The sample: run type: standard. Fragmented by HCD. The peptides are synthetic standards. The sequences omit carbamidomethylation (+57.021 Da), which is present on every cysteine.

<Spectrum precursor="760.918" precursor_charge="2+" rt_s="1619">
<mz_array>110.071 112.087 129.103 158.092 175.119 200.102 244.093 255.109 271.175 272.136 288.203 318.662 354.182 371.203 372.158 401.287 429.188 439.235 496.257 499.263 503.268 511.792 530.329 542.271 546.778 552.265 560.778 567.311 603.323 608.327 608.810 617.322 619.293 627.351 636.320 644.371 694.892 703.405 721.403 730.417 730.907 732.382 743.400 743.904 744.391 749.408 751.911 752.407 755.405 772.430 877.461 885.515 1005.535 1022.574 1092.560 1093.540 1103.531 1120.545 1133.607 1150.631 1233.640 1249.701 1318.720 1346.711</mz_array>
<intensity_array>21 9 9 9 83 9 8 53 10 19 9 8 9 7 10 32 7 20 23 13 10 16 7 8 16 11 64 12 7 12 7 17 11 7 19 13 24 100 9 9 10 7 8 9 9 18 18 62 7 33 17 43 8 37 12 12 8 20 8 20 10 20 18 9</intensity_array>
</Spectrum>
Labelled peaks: y1 +R at 175.119, y2 +I at 288.203, y3 +L at 401.287, y4 +E at 530.329, y5 +N at 644.371, y6 +Q at 772.430, y7 +L at 885.515, y8 +H at 1022.574, y8++ at 511.792, y9 +Q at 1150.631, y10 +V at 1249.701, y11++ +R at 703.405, b2 +DR at 272.136, b3 +V at 371.203, b4 +Q at 499.263, b5 +H at 636.320, b6 +L at 749.408, b7 +Q at 877.461, b7++ at 439.235, b8++ +N at 496.257, b9 +E at 1120.545, b9++ at 560.778, b10 +L at 1233.640, b10++ at 617.322, b11 +I at 1346.711, y1-NH3 at 158.092, y2-NH3 at 271.175, y5-NH3 at 627.351, y6-NH3 at 755.405, y9-NH3 at 1133.607, y9-NH3++ at 567.311, y11-NH3++ at 694.892, b2-NH3 at 255.109, b5-NH3 at 619.293, b6-NH3 at 732.382, b9-NH3 at 1103.531, b9-NH3++ at 552.265, b10-NH3++ at 608.810, a5 at 608.327, a9 at 1092.560, a11 at 1318.720, prec-H2O++ at 751.911, prec-NH3++ at 752.407, int. NE at 244.093, Imm-H at 110.071, Imm-R-NH3 at 112.087
Putative peptide: DRVQHLQNELIR
Assignment confidence: 99%
Modified residues: none
Molecular formula: C64H109N23O20
Theoretical neutral mass: 1519.8219 Da
Precursor neutral mass: 1519.821 Da
Residues whose order the peaks leave open: none